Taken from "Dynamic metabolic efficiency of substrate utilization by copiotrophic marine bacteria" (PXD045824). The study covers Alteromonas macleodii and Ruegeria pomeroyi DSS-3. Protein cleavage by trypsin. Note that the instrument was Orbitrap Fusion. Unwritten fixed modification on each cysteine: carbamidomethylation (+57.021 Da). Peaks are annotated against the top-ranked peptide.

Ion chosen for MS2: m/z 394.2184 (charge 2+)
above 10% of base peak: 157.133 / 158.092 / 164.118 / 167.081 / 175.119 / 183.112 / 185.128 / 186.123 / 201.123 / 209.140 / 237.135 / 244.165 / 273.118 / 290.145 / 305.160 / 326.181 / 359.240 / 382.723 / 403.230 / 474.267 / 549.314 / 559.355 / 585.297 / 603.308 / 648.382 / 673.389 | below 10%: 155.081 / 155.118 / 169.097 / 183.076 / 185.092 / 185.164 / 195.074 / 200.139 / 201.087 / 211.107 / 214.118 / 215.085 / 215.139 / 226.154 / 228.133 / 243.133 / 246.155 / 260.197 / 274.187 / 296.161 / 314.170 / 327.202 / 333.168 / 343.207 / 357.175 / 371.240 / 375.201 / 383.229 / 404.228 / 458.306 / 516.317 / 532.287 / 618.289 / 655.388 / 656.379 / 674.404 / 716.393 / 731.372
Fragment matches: y1 175.119, y2 290.145, y3 403.230, y4 474.267, y5 603.308, y6 716.393, b2 185.128, b3 314.170, y1-NH3 158.092, y2-NH3 273.118, y5-H2O 585.297, b3-H2O 296.161, a2 157.133, internal EA-H2O 183.076, internal EA 201.087, internal LE-CO 215.139, internal LE 243.133
Sequence: ALEALDR, probability 0.45 / AIEALDR, probability 0.45
Mass alone cannot separate the I and L versions.